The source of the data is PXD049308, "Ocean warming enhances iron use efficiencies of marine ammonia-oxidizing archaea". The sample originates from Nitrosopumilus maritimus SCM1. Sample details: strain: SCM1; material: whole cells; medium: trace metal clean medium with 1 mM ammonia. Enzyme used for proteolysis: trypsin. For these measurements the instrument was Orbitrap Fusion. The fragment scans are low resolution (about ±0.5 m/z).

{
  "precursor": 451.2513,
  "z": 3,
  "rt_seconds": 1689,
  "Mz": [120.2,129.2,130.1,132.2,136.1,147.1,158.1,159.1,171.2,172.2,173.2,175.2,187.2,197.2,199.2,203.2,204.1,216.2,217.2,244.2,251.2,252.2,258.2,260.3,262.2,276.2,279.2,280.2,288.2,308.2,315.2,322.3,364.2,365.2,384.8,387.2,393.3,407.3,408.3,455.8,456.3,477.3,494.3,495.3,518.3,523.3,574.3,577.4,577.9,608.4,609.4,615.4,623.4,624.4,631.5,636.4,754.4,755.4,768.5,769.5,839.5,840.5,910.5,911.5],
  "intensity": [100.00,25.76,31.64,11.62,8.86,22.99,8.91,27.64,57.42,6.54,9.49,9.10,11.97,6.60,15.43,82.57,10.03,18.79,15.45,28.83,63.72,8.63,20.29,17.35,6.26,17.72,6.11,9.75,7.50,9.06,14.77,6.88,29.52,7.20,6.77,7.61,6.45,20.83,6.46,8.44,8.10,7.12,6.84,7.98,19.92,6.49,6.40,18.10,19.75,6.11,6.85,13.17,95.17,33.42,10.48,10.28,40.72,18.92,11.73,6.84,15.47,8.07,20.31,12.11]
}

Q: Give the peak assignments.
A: y3++ = 203.2, a2+ = 171.2, y1-NH3+ = 130.1, immonium W = 159.1, y1-H2O+ = 129.2, y1+ = 147.1, y8+ = 910.5, y2-H2O+ = 258.2, y4+ = 518.3, y10++ = 577.4, y2+ = 276.2, y7+ = 839.5, b2+ = 199.2, y8+ M+1 = 911.5, y6+ = 768.5, y5+ = 631.5, y8++ = 455.8, y7+ M+1 = 840.5, b5-H2O+ = 495.3, y3-H2O+ = 387.2, y6+ M+1 = 769.5, y6++ = 384.8

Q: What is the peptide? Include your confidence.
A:
1) VVGWAAHIIEEK	99%